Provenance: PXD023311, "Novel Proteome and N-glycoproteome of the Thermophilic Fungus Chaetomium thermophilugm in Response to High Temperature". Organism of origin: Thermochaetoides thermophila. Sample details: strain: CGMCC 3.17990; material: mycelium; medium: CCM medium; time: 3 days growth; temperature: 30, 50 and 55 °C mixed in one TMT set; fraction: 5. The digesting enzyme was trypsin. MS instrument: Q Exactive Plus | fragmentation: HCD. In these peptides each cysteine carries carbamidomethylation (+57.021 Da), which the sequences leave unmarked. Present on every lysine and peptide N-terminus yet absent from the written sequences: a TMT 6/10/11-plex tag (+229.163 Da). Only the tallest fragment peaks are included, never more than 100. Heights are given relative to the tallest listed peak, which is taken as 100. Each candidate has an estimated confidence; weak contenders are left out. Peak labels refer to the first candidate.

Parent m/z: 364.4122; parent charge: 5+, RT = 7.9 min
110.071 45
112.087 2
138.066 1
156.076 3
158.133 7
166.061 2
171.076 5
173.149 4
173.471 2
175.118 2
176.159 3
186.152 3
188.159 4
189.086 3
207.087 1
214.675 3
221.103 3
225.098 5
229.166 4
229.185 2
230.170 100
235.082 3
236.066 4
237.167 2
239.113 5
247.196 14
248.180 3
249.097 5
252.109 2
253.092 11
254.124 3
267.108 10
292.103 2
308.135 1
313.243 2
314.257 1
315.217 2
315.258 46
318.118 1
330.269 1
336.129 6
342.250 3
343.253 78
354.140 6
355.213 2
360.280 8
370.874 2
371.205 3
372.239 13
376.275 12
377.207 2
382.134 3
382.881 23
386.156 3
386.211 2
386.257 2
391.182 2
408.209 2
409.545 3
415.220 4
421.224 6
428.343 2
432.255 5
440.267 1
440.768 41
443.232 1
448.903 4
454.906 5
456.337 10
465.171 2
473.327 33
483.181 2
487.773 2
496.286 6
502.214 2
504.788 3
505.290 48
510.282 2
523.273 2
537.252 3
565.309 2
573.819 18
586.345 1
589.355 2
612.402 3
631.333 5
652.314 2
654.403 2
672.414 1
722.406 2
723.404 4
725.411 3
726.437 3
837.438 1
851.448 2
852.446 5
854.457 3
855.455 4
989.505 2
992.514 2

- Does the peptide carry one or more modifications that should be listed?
  No reportable modification.

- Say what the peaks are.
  {"y_1 +K": 376.28, "y_2 +P": 473.33, "y_2++": 237.17, "y_3++ +R": 315.22, "y_4++ +N": 372.24, "y_5++ +H": 440.77, "y_6++ +E": 505.29, "y_7++ +H": 573.82, "y_7+++": 382.88, "y_8++ +D": 631.33, "y_8+++": 421.22, "y_9+++ +T": 454.91, "b_1 +I": 343.25, "b_2 +I": 456.34, "b_4 +TD": 672.41, "y_3-NH3": 612.40, "y_4-NH3": 726.44, "y_5-NH3++": 432.26, "y_6-H2O++": 496.29, "y_7-NH3++": 565.31, "b_4-H2O": 654.40, "a_1": 315.26, "a_2": 428.34, "int DH-CO": 225.10, "int HE-CO": 239.11, "int HE-H2O": 249.10, "int HN": 252.11, "int DH": 253.09, "int HE": 267.11, "int TDH-H2O": 336.13, "int TDH": 354.14, "int DHE": 382.13, "int HNR": 408.21, "int TDHE": 483.18, "int EHNR": 537.25, "Imm-H": 110.07, "Imm-R-NH3": 112.09, "cleaved tag": 230.17}

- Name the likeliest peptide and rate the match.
  IITDHEHNRPK
Probability correct: 99%
Competing matches: n/a

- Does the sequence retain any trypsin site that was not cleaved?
  Missed sites: 0.

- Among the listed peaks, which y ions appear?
  y1, y2, y3, y4, y5, y6, y7, y8 and y9.

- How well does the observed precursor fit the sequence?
  Since the calculated m/z is 364.4135, the error works out to -3.7 ppm.